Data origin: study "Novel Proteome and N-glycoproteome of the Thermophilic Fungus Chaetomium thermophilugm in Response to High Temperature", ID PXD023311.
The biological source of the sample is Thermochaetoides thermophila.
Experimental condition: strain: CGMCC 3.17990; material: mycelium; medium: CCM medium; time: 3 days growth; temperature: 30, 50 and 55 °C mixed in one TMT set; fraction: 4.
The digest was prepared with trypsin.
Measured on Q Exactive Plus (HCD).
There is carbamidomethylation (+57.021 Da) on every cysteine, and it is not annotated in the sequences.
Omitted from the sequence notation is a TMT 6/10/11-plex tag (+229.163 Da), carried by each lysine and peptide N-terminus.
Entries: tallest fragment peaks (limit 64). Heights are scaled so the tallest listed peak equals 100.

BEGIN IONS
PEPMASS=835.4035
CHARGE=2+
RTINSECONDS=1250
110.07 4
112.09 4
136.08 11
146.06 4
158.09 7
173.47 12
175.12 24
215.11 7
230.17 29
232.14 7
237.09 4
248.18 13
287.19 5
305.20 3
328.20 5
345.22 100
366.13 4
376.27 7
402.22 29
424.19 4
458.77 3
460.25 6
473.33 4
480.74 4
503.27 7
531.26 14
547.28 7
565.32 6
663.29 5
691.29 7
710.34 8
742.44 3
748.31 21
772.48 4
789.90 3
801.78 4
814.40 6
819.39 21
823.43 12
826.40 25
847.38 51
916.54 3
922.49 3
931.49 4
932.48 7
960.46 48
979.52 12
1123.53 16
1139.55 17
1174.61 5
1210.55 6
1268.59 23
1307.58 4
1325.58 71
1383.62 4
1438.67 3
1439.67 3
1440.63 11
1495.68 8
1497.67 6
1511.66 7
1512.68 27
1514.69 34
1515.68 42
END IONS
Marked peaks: y1 +R = 175.12; y2 +G = 232.14; y3 +I = 345.22; y4 +D = 460.25; y5 +S = 547.28; y6 +Y = 710.34; y7 +L = 823.43; y8 +V = 922.49; y9 +G = 979.52; y10 +C = 1139.55; y11 +E = 1268.59; y12 +D = 1383.62; b1 +G = 287.19; b2 +D = 402.22; b3 +E = 531.26; b4 +C = 691.29; b5 +G = 748.31; b6 +V = 847.38; b7 +L = 960.46; b8 +Y = 1123.53; b9 +S = 1210.55; b10 +D = 1325.58; b11 +I = 1438.67; b12 +G = 1495.68; y1-NH3 = 158.09; y2-NH3 = 215.11; y3-NH3 = 328.20; b10-H2O = 1307.58; a3 = 503.27; a4 = 663.29; a6 = 819.39; p-H2O(2+) = 826.40; internal-YSD = 366.13; imm R-NH3 = 112.09; imm Y = 136.08; intact tag = 230.17; b11 iso1 = 1439.67
Matches:
1. GDECGVLYSDIGR | 99%
Mass error: -3.3 ppm
Source protein: N-acetyltransferase domain-containing protein (CTHT_0074220, G0SI23)
Residues: 145-157
Species: Chaetomium thermophilum
Order not fixed by the main ion series: none